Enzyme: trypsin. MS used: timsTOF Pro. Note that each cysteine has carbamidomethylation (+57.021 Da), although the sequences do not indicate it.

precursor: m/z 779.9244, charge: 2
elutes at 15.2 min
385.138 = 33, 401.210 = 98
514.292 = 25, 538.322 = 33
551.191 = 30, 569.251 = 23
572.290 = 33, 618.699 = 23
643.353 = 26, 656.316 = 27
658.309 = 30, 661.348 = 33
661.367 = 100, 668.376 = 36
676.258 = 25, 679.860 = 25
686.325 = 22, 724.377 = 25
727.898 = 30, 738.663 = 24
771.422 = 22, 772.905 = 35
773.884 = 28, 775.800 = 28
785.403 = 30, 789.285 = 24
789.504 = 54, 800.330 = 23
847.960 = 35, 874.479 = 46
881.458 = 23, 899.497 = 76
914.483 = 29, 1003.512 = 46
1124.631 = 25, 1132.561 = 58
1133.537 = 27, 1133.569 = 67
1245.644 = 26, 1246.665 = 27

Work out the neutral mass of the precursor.
The neutral mass is 1557.834 Da, from (m/z − 1.00728) × 2.

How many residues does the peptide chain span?
Its length is 13 residues.

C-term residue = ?
Arginine (R)

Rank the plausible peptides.
ISLLEENVFLPER
Posterior probability: 99%
Alternative assignments: none

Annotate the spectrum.
401.210 -> y3 | 514.292 -> y4 | 538.322 -> b5-H2O | 643.353 -> y5-H2O | 661.367 -> y5 | 679.860 -> y11++ | 771.422 -> prec-NH3++ | 874.479 -> y7 | 881.458 -> b8-NH3 | 1003.512 -> y8 | 1132.561 -> y9 | 1133.569 -> y9 13C | 1245.644 -> y10

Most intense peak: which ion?
m/z 661.367 is assigned as y5, that is, the last 5 residues (FLPER), charge 1+.